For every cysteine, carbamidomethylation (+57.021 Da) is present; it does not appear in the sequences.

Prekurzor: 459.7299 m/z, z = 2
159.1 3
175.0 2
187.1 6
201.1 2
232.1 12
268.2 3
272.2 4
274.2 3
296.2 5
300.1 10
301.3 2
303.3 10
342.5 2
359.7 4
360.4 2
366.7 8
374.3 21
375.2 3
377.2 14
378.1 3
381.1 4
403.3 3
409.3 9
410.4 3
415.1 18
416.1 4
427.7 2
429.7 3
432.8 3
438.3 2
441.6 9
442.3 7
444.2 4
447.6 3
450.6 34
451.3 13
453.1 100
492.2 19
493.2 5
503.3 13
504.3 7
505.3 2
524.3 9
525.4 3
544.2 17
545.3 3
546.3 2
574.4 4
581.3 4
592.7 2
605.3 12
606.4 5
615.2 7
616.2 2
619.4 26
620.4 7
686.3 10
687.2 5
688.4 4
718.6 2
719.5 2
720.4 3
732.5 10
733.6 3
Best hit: ADLDELSR (confidence 45%) / DAIDTEVR (confidence 45%)
Fragment annotation for the first candidate: a(2) (159.1) | y(1) (175.0) | b(2) (187.1) | a(3) (272.2) | b(3) (300.1) | b(4) (415.1) | b(4) M+1 (416.1) | precursor-H2O(2+) (450.6) | b(5) (544.2) | b(5) M+1 (545.3) | y(5) (619.4) | y(5) M+1 (620.4) | y(6) (732.5) | y(6) M+1 (733.6)

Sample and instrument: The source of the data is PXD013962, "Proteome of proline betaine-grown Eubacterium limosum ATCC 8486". Taxon: Eubacterium limosum. Experimental condition: strain: ATCC 8486; material: cells; medium: defined medium with 50 mM proline betaine; treatment: growth substrate proline betaine. Digestion protease: trypsin. Data acquired on Orbitrap Fusion. Expect fragment mass errors of up to 0.5 m/z.